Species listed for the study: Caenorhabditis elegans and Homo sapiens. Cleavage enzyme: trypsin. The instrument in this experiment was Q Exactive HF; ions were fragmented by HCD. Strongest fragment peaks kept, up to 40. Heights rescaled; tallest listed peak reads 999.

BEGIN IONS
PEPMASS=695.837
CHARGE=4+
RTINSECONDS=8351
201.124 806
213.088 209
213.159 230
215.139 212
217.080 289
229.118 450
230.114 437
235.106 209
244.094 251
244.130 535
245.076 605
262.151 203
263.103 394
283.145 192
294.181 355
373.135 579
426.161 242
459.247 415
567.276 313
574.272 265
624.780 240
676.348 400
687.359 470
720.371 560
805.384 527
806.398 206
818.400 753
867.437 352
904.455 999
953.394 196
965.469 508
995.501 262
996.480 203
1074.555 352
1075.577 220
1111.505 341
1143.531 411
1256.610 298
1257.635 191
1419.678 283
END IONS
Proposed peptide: IDISDNHGSTALHYLGDAYNESIFK
Match confidence: good
PTMs: none
Theoretical neutral mass: 2779.3089 Da
Matched intensity: 20%
From protein: Death domain-containing protein (ikb-1, G5EFS1)
Protein positions: 239-263
Organism: Caenorhabditis elegans
Peaks accounted for: 201.124 -> a2 | 229.118 -> b2 | 294.181 -> y2 | 1111.505 -> b11 | 1143.531 -> y10 | 1256.610 -> y11 | 1419.678 -> y12